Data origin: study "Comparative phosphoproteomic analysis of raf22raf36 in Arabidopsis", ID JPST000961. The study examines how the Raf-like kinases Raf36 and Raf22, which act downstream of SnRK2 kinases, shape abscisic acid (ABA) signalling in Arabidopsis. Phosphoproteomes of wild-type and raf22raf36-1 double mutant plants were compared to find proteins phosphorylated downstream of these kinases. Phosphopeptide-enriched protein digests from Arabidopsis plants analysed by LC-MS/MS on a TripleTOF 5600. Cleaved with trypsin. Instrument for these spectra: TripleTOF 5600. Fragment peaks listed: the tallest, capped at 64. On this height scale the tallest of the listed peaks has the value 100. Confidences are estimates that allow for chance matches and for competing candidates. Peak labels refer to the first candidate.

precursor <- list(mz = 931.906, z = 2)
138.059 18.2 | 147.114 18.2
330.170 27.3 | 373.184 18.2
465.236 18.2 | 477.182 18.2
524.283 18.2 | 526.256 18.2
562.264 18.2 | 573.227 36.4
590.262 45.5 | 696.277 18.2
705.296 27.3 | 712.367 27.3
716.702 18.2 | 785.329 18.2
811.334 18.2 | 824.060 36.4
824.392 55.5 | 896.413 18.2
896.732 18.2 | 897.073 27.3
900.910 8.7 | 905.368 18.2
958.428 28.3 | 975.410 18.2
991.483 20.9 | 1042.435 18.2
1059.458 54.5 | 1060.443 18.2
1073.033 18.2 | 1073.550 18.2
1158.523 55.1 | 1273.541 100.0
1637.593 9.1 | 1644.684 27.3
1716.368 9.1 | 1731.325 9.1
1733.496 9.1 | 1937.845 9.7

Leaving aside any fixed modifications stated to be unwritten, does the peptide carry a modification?
Yes. Modification list: oxidation on M2 and carbamidomethylation on C12.

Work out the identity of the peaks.
y1 +K 147.114 | y4 +GFN 465.236 | y7 +DC(+57.02)A 811.334 | y8 +F 958.428 | y9 +T 1059.458 | y10 +V 1158.523 | y11 +D 1273.541 | y15 1644.684 | y16^2+ +M(+15.99) 896.413 | b5 477.182 | b6 +I 590.262 | b7 +D 705.296 | b9 +VT 905.368 | y9-17 1042.435 | y14-18^2+ 785.329 | b6-64 526.256 | b6-17 573.227 | a6 562.264

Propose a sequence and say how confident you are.
AM(+15.99)GSNIDVTFDC(+57.02)AGFNK
Confidence in the match: firm, 99%

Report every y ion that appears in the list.
y1, y4, y7, y8, y9, y10, y11, y15 and y16.